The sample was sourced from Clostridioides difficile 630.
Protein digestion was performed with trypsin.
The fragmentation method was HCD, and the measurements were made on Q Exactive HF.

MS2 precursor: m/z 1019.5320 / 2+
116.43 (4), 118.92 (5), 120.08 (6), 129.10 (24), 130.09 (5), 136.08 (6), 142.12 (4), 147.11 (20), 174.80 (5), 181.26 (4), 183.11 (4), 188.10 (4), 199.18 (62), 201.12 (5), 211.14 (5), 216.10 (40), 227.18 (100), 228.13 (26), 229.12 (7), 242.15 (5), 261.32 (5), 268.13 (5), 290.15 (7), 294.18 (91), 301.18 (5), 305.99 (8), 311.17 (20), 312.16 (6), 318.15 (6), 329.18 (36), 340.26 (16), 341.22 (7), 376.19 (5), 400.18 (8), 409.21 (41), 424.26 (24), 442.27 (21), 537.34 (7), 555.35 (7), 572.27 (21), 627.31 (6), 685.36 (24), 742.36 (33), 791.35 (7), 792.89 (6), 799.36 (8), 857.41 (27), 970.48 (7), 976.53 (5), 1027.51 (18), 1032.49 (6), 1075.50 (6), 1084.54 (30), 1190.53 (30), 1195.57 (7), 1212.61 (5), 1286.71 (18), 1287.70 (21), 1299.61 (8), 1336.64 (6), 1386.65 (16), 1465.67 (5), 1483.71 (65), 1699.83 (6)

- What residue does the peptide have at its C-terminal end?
  The residue is lysine (K).

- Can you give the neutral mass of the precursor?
  Neutral mass = 2 × (m/z − 1.00728) = 2037.049 Da.

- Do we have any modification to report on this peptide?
  Yes, the peptide bears deamidation on N17.

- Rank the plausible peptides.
  ILINTPSSQGGIGDLYN[Deamidated]FK
ID confidence: secure
Not ruled out: none

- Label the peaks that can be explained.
  y1 (147.11); y2 (294.18); y3 (409.21); y4 (572.27); y5 (685.36); y7 (857.41); y8 (970.48); y9 (1027.51); y10 (1084.54); y11 (1212.61); y12 (1299.61); y13 (1386.65); y14 (1483.71); y14++ (742.36); y15++ (792.89); b2 (227.18); b3 (340.26); b5 (555.35); y1-H2O (129.10); y1-NH3 (130.09); y11-NH3 (1195.57); b5-H2O (537.34); a2 (199.18); int. NT-CO (188.10); int. DL-CO (201.12); int. NT (216.10); int. IN (228.13); int. DL (229.12); int. INT-H2O (311.17); int. INT (329.18); int. LIN (341.22); int. NTPS (400.18); int. LINT (442.27); imm(F) (120.08); imm(Y) (136.08)

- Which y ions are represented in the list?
  y1, y2, y3, y4, y5, y7, y8, y9, y10, y11, y12, y13, y14 and y15.

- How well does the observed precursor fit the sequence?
  Theoretical m/z = 1019.5282, thus error = +3.7 ppm.

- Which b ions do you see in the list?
  b2, b3 and b5.